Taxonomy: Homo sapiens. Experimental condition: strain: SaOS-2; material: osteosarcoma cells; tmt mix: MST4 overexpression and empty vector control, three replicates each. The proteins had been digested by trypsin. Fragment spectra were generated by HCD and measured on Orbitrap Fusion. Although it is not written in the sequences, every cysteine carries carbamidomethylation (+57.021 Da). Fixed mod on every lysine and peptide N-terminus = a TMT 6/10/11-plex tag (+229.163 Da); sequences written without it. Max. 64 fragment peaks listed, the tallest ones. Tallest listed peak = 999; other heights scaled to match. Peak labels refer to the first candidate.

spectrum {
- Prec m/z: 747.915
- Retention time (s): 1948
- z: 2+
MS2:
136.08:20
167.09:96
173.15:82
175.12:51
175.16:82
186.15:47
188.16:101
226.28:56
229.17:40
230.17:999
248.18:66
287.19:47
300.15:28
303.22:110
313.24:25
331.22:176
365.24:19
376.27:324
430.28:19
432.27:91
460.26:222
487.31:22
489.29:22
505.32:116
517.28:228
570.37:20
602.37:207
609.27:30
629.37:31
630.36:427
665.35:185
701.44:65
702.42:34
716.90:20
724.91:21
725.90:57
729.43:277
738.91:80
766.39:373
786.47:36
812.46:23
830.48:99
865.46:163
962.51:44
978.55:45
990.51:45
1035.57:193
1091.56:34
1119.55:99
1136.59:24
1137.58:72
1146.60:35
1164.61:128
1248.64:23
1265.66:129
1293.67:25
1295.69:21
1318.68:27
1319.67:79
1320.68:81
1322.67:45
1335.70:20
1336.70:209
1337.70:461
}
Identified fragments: 376.27 -> y(1)+ +K, 505.32 -> y(2)+ +E, 665.35 -> y(3)+ +C, 766.39 -> y(4)+ +T, 865.46 -> y(5)+ +V, 978.55 -> y(6)+ +L, 1035.57 -> y(7)+ +G, 1164.61 -> y(8)+ +E, 331.22 -> b(1)+ +T, 460.26 -> b(2)+ +E, 517.28 -> b(3)+ +G, 630.36 -> b(4)+ +L, 729.43 -> b(5)+ +V, 830.48 -> b(6)+ +T, 990.51 -> b(7)+ +C, 1119.55 -> b(8)+ +E, 487.31 -> y(2)-H2O+, 1146.60 -> y(8)-H2O+, 303.22 -> a(1)+, 432.27 -> a(2)+, 489.29 -> a(3)+, 602.37 -> a(4)+, 701.44 -> a(5)+, 962.51 -> a(7)+, 1091.56 -> a(8)+, 738.91 -> precursor-H2O++, 300.15 -> int. EGL, 230.17 -> tag ion
Ranked matches:
1) TEGLVTCEK: confident, 99%
Mods: only the fixed ones | Chemical formula: C58[13C]8H113N13[15N]2O21S | Monoisotopic mass: 1493.8165 Da | Matched intensity: 68% | Bonds covered: 8 of 8 | Protein match: ETS-related transcription factor Elf-2 (ELF2, Q15723) | Observed mass: 1493.815 Da